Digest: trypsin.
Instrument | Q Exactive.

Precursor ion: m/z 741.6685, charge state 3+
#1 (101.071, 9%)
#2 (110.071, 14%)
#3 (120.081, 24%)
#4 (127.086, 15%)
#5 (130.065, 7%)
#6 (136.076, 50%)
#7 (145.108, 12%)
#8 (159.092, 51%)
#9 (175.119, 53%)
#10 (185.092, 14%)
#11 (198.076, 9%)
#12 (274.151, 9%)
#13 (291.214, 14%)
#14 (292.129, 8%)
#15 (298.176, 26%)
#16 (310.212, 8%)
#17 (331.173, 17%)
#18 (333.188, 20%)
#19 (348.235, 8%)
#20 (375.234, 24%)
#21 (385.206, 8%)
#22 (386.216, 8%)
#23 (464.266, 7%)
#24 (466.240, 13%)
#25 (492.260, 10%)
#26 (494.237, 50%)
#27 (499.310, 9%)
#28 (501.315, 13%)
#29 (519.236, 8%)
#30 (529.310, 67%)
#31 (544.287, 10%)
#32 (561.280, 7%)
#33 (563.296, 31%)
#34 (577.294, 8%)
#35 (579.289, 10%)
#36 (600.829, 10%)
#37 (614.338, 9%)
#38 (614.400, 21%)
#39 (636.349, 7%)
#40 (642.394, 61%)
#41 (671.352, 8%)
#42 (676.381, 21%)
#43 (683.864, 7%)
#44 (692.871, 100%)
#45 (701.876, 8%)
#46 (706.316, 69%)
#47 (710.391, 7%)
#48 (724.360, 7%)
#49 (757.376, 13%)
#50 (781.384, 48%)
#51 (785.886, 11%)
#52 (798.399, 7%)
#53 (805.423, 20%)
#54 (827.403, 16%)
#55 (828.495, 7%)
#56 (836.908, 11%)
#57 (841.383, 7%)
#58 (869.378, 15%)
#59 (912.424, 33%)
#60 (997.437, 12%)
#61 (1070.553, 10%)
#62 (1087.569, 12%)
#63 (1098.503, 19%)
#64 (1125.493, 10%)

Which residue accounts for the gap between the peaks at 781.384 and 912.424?
The two peaks differ by 131.040; this matches methionine (M), residue mass 131.040.

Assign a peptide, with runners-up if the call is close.
1. [+144.1021]-GEYPDYQQWMGFSDSIR: 0.99

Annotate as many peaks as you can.
y1 at 175.119; y3 at 375.234; y5 at 577.294; y6 at 724.360; y7 at 781.384; y8 at 912.424; y9 at 1098.503; b2 at 331.173; b3 at 494.237; b5 at 706.316; b6 at 869.378; b7 at 997.437; b8 at 1125.493; a3 at 466.240; a6 at 841.383; internal-YQ at 292.129; Q immonium at 101.071; F immonium at 120.081; Y immonium at 136.076; W immonium at 159.092; whole tag at 145.108

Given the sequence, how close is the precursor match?
Referenced to the computed m/z of 741.6693, the error is -1.1 ppm.

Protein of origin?
Gamma-crystallin B (Crygb, P04344), residues 61 to 77; number of other genes with the same peptide: 1.